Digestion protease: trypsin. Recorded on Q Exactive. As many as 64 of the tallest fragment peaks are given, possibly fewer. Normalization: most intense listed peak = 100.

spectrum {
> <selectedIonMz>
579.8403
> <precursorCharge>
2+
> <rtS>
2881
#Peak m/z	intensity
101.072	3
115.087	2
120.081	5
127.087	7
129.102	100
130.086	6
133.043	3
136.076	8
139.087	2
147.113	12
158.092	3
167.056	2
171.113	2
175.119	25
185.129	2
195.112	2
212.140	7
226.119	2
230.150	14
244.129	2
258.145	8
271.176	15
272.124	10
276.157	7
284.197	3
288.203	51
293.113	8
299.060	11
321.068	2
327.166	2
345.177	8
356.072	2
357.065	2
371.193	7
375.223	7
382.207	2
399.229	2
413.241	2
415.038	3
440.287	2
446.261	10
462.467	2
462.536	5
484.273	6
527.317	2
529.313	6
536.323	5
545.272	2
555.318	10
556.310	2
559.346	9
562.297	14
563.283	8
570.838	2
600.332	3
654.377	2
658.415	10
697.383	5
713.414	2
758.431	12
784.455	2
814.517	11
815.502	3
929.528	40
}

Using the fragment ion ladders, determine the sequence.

The precursor is at m/z 579.8403, its charge is 2+, and its neutral mass is 1157.666 Da.

The y ladder begins at 19.018 (water plus a proton) and is read from the C-terminus:
y1 147.113: +128.095 = K
y2 276.157: +129.044 = E
y3 375.223: +99.066 = V
y4 446.261: +71.038 = A
y5 559.346: +113.085 = L/I
y6 658.415: +99.069 = V
y(n) 814.517: +156.102 = maybe R, or G + V; order not shown
y(n) 929.528: +115.011 = D
From the last y ion to the whole peptide (MH+): 229.15 = maybe K + T; order not shown

The b series goes from the N-terminus, and its starting value is a proton (1.007):
b2 230.150: +229.143 = maybe K + T; order not shown
b3 345.177: +115.027 = D
b(n) 600.332: +255.155 = maybe R + V; order not shown
b(n) 713.414: +113.082 = L/I
b(n) 784.455: +71.041 = A
The gap from the last b ion to the whole peptide (MH+, less water) is 356.21, which corresponds to a gap of unknown composition

Reading, N- to C-terminus: [229.143]D[156.102]VLAVEK (unresolved stretches are given as masses). Each L may be isoleucine.

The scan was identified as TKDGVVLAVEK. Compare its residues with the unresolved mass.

229.143: TK, 229.143 by calculation
156.102: GV, 156.090 by calculation
Total: 1157.666 Da calculated, 1157.666 Da from the precursor.

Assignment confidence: 99%
Peak assignments:
* 147.113 = y1
* 276.157 = y2
* 375.223 = y3
* 446.261 = y4
* 559.346 = y5
* 658.415 = y6
* 814.517 = y8
* 929.528 = y9
* 529.313 = y10++
* 230.150 = b2
* 345.177 = b3
* 600.332 = b6
* 713.414 = b7
* 784.455 = b8
* 129.102 = y1-H2O
* 130.086 = y1-NH3
* 258.145 = y2-H2O
* 271.176 = y5-H2O++
* 212.140 = b2-H2O
* 327.166 = b3-H2O
* 570.838 = precursor-H2O++
* 272.124 = int. DGV
* 284.197 = int. VLA
* 371.193 = int. DGVV
* 413.241 = int. LAVE